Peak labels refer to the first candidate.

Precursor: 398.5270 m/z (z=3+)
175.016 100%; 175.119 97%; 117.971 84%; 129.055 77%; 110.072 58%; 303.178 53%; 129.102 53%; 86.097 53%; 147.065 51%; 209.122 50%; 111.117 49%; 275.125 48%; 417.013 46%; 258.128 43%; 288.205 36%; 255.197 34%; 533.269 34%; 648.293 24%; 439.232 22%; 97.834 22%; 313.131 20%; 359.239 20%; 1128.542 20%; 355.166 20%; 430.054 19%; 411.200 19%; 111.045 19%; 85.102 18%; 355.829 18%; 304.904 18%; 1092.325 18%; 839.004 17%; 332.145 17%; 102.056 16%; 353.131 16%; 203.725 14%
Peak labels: 175.119 (y1 +R) | 303.178 (y2 +Q) | 533.269 (y4 +TE) | 648.293 (y5 +D) | 275.125 (b2 +HH) | 332.145 (b3 +G) | 86.097 (imm L/I) | 102.056 (imm E) | 110.072 (imm H)
Peptide call: HHGLTDTEQR
Conf.: very strong, 99%
Could also be: none found
Chemical formula: C48H76N18O18
Calculated monoisotopic mass: 1192.5585 Da
Error: +0.6 ppm
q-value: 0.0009
Source protein: Lysine--tRNA ligase (lysS, Q9HXU0)
Location: 153-162
Protein's organism: Pseudomonas aeruginosa
Order not shown by the fragments: L4-T5, T7-E8

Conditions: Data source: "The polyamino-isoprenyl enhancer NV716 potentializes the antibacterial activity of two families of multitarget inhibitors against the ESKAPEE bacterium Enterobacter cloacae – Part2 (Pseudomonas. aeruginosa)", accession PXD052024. Organism: Pseudomonas aeruginosa BWHPSA046. Conditions of this sample: strain: PAO1; material: total cell lysate; extract: streptavidin enrichment of desthiobiotin-clicked proteins. Digestion: trypsin. Acquisition instrument: Q Exactive Plus. Processing: isotope clusters collapsed and converted to charge 1; other peaks left as measured.